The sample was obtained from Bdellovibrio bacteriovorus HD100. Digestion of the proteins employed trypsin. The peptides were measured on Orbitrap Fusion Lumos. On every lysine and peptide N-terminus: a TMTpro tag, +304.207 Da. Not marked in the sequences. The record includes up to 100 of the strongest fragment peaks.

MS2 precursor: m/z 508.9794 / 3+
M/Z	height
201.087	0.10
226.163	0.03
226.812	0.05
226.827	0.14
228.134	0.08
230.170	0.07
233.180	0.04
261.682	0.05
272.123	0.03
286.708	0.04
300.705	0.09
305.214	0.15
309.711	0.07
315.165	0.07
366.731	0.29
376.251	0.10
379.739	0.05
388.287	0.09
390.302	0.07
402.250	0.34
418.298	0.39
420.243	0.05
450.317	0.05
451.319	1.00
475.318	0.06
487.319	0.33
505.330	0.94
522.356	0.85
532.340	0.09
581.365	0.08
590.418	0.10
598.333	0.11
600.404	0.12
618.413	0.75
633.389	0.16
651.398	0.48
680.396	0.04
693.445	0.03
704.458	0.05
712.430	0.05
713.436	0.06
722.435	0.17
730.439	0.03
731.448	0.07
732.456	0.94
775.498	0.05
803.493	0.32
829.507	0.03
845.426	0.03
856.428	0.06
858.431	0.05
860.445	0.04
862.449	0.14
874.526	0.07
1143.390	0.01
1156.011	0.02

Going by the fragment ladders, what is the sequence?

The precursor's neutral mass is 1523.916 Da, given m/z 508.9794 and charge 3+.

y series | from C-terminus | start H2O + H+ (19.018):
y1 451.319: +432.301 = K(+304.21)
y2 522.356: +71.037 = A
y3 651.398: +129.042 = E
y4 722.435: +71.037 = A
From the last y ion up to MH+: 802.49 = a gap (residues unknown)

b-ion series, N-terminus onward, starting at 1.007 (a proton):
b1 418.298: +417.291 = L/I with the terminal +304.21
b2 505.330: +87.032 = S
b3 618.413: +113.083 = L/I
b4 732.456: +114.043 = N
b5 803.493: +71.037 = A
b6 874.526: +71.033 = A
Whole peptide (MH+, less water) minus the last b ion: 632.39 = a gap (residues unknown)

So the match is ISINAAEAK, and its mass works out to 1523.917 Da. Note that the steps do not separate L from I.

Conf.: 99%
Identified fragments:
201.087 → internal AE
226.163 → y1++
228.134 → internal IN
261.682 → y2++
272.123 → internal AAE
305.214 → whole tag
315.165 → internal SIN
390.302 → a1
418.298 → b1
451.319 → y1
487.319 → b2-H2O
505.330 → b2
522.356 → y2
590.418 → a3
600.404 → b3-H2O
618.413 → b3
633.389 → y3-H2O
651.398 → y3
704.458 → a4
722.435 → y4
732.456 → b4
775.498 → a5
803.493 → b5
874.526 → b6
Probable co-eluting peptide: AVGPTVIEK [z=3] - b2 475.318, b3 532.340, y3 693.445, b5 730.439, b6 829.507